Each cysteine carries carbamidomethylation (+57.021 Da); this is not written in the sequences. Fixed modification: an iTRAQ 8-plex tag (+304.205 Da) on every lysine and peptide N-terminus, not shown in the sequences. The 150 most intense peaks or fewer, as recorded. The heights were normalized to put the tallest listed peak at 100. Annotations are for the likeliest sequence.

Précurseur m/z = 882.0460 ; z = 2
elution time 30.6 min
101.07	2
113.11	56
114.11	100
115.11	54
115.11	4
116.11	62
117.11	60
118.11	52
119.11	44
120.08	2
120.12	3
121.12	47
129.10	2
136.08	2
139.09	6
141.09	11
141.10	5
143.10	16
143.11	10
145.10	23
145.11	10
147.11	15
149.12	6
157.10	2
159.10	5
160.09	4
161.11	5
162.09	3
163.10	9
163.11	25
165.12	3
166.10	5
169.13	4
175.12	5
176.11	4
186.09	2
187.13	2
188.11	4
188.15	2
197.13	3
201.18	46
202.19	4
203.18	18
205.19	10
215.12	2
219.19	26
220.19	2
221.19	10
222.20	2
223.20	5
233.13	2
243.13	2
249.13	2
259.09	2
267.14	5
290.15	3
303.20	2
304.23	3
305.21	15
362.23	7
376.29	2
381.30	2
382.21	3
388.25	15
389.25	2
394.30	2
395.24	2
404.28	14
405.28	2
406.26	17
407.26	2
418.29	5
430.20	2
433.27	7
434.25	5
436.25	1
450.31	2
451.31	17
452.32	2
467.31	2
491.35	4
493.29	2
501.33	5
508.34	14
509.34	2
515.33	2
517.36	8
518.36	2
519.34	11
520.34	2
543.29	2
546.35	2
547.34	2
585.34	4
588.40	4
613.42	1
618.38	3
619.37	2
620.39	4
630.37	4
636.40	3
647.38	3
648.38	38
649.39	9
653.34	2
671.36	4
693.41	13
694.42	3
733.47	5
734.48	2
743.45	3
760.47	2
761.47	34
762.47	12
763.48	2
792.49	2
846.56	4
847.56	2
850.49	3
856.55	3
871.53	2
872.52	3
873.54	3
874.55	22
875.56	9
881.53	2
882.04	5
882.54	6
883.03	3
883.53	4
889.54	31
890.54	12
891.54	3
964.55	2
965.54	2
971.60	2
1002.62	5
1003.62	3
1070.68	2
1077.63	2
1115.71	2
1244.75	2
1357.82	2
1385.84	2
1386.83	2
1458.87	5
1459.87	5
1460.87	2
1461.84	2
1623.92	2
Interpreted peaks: 451.31 -> y1; 508.34 -> y2; 636.40 -> y3; 693.41 -> y4; 792.49 -> y5; 889.54 -> y6; 1002.62 -> y7; 1115.71 -> y8; 1244.75 -> y9; 1357.82 -> y10; 406.26 -> b1; 519.34 -> b2; 648.38 -> b3; 761.47 -> b4; 874.55 -> b5; 971.60 -> b6; 1070.68 -> b7; 501.33 -> b2-H2O; 630.37 -> b3-H2O; 743.45 -> b4-H2O; 856.55 -> b5-H2O; 491.35 -> a2; 620.39 -> a3; 733.47 -> a4; 846.56 -> a5; 873.54 -> prec-NH3²⁺; 882.04 -> prec²⁺; 382.21 -> internal PVGQ; 101.07 -> Imm-Q; 305.21 -> tag ion; 113.11 -> tag reporter; 114.11 -> tag reporter; 115.11 -> tag reporter; 115.11 -> tag reporter; 116.11 -> tag reporter; 117.11 -> tag reporter; 118.11 -> tag reporter; 119.11 -> tag reporter; 120.12 -> tag reporter; 121.12 -> tag reporter; 407.26 -> b1 M+1; 452.32 -> y1 M+1; 509.34 -> y2 M+1; 520.34 -> b2 M+1; 649.39 -> b3 M+1; 734.48 -> a4 M+1; 762.47 -> b4 M+1; 763.48 -> b4 M+2; 847.56 -> a5 M+1; 875.56 -> b5 M+1; 882.54 -> prec²⁺ M+1; 890.54 -> y6 M+1; 891.54 -> y6 M+2; 1003.62 -> y7 M+1
Peptide call: TLELLPVGQGK (very strong)
Mods: only the fixed ones | Explained intensity: 62% | Backbone bonds with an ion: 10 of 10 | Measured neutral mass: 1762.077 Da | Order not fixed by the main ion series: none

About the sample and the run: Derived from Microcystis aeruginosa. Recorded for this sample: strain: FACHB-905; material: cells; medium: BG-11 with varied phosphorus; time: 7 days; mixed conditions: phosphorus 5.4 mg/L (2 replicates), 0.054 mg/L (3 replicates), 0 mg/L (3 replicates); fraction: SCX fraction 5. Peptides were generated by digestion with trypsin. Fragmentation was carried out by HCD, with Q Exactive HF as the instrument.